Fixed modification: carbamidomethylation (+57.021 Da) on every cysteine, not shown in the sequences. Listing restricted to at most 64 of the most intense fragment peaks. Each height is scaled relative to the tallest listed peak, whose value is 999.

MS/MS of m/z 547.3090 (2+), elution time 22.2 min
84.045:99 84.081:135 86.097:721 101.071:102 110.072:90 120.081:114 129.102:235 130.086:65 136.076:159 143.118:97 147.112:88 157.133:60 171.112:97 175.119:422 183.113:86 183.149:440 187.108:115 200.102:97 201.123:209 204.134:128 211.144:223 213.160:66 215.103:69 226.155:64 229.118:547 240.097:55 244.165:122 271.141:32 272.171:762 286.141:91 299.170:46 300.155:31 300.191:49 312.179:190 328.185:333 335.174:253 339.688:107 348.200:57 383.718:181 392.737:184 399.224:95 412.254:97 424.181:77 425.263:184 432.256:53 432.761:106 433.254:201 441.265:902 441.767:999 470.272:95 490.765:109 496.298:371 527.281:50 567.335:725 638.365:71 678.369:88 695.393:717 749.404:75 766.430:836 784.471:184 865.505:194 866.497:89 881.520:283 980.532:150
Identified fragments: y1 +R at 175.119 | y2 +H at 312.179 | y3 +L at 425.263 | y4 +A at 496.298 | y5 +A at 567.335 | y6 +Q at 695.393 | y6^2 at 348.200 | y7 +A at 766.430 | y7^2 at 383.718 | y8 +V at 865.505 | y8^2 at 433.254 | y9 +D at 980.532 | y9^2 at 490.765 | b2 +LD at 229.118 | b3 +V at 328.185 | b4 +A at 399.224 | b5 +Q at 527.281 | y6-NH3 at 678.369 | y6-NH3^2 at 339.688 | y7-NH3 at 749.404 | a2 at 201.123 | a3 at 300.191 | VA-CO internal at 143.118 | VA internal at 171.112 | DV-CO internal at 187.108 | AQ internal at 200.102 | DV internal at 215.103 | AQA internal at 271.141 | DVA internal at 286.141 | VAQ internal at 299.170 | imm. Q-NH3 at 84.045 | imm. L/I at 86.097 | imm. Q at 101.071 | imm. H at 110.072
Interpretation: LDVAQAALHR
Chance of being right: 99%
Modified residues: none | Chemical formula: C47H80N16O14 | Calculated monoisotopic mass: 1092.6040 Da | Bonds covered: 9 of 9 | Measured neutral mass: 1092.603 Da | Residues the ladder does not order: none

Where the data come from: Comparative proteomics of salivary glands from two phytophagous stink bugs, the invasive brown marmorated stink bug and the native southern green stink bug, to characterise salivary proteins potentially involved in plant-insect interactions. Salivary glands were dissected from mature females of each species and analysed by LC-MS/MS. Conditions of this sample: material: salivary glands (mature females); extract: soluble protein, trypsin digest. The protease used was trypsin. Run on Q Exactive Plus.